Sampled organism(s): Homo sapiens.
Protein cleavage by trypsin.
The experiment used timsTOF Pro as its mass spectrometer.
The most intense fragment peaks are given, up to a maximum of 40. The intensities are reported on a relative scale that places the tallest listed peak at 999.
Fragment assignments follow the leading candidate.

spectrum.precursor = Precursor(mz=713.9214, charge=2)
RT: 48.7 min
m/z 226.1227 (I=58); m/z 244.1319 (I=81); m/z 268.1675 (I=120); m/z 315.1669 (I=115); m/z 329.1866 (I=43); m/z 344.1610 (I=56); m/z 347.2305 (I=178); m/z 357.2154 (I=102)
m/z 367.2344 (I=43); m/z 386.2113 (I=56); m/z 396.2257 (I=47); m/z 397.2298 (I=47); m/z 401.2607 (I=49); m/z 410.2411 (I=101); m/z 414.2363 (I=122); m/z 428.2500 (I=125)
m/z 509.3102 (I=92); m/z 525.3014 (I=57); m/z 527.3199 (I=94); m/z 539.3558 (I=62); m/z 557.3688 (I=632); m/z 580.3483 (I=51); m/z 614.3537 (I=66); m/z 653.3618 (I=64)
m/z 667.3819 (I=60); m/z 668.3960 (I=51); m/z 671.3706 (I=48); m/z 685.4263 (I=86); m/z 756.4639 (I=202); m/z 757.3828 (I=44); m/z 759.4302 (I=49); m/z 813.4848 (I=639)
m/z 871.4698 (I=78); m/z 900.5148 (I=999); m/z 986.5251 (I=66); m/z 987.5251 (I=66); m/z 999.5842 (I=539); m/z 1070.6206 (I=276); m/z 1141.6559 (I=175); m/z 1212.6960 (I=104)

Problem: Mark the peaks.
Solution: 347.2305: y(3) | 557.3688: y(5) | 685.4263: y(6) | 756.4639: y(7) | 813.4848: y(8) | 900.5148: y(9) | 999.5842: y(10) | 1070.6206: y(11) | 1141.6559: y(12) | 1212.6960: y(13) | 357.2154: b(4) | 428.2500: b(5) | 527.3199: b(6) | 614.3537: b(7) | 671.3706: b(8) | 539.3558: y(5)-H2O | 668.3960: y(6)-NH3 | 268.1675: b(3)-H2O | 410.2411: b(5)-H2O | 509.3102: b(6)-H2O | 653.3618: b(8)-H2O | 244.1319: int(TAA) | 315.1669: int(TAAA)

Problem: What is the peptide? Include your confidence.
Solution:
1) LTAAAVSGAQPILSK (prob. 99%)

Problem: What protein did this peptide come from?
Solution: Perilipin-3 (PLIN3, O60664), residues 70 to 84.

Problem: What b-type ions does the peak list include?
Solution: b4, b5, b6, b7 and b8.

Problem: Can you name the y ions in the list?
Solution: y3, y5, y6, y7, y8, y9, y10, y11, y12 and y13.